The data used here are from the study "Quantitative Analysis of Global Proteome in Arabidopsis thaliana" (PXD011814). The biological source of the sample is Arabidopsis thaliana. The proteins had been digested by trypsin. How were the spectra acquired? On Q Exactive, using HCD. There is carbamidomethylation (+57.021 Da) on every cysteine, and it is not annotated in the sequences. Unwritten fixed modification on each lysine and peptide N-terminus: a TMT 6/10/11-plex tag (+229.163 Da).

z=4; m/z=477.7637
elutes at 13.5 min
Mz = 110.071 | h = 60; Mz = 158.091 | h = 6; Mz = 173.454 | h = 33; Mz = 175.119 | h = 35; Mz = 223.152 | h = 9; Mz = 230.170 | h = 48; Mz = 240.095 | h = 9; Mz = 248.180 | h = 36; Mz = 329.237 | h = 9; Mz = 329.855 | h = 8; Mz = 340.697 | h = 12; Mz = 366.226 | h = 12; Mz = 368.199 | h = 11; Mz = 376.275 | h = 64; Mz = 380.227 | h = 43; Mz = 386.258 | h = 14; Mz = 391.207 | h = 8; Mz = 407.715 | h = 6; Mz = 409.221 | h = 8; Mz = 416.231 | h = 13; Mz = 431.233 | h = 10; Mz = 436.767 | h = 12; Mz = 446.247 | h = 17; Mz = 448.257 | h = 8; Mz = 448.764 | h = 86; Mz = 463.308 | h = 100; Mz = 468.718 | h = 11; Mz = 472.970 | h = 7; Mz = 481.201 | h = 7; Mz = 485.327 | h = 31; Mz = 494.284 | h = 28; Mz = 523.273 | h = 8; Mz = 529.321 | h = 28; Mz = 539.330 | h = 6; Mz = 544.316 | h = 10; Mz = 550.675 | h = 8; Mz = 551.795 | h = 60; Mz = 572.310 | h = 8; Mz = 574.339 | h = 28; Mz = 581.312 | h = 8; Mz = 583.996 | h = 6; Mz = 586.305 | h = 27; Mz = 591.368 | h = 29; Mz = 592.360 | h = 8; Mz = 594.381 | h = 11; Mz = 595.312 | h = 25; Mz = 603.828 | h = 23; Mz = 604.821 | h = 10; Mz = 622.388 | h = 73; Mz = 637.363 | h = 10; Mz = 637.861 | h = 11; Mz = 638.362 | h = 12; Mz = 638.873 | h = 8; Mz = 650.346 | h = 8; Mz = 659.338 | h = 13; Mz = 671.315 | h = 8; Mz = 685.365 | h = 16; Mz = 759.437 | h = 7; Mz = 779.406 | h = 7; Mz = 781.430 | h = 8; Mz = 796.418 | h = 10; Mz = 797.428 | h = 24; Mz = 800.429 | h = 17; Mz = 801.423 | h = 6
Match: VGVHHLDDSQQSK - 0.99
Modified residues: only the fixed ones; Monoisotopic mass: 1907.0267 Da; Mass error: -0.5 ppm; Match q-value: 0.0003; Protein match: Protein RAE1 (RAE1, Q38942); Residues: 221-233; Observed mass: 1907.026 Da; Order not shown by the fragments: none
Peaks accounted for:
  110.071 immonium H
  223.152 y2-H2O 2+
  230.170 intact tag
  329.237 b1
  329.855 b7 3+
  368.199 b8 3+
  376.275 y1
  380.227 b5 2+
  386.258 b2
  436.767 b6 2+
  463.308 y2
  481.201 internal-HLDD
  485.327 b3
  494.284 b7 2+
  551.795 b8 2+
  574.339 y3-NH3
  586.305 b9-H2O 2+
  591.368 y3
  595.312 b9 2+
  622.388 b4
  659.338 b10 2+
  759.437 b5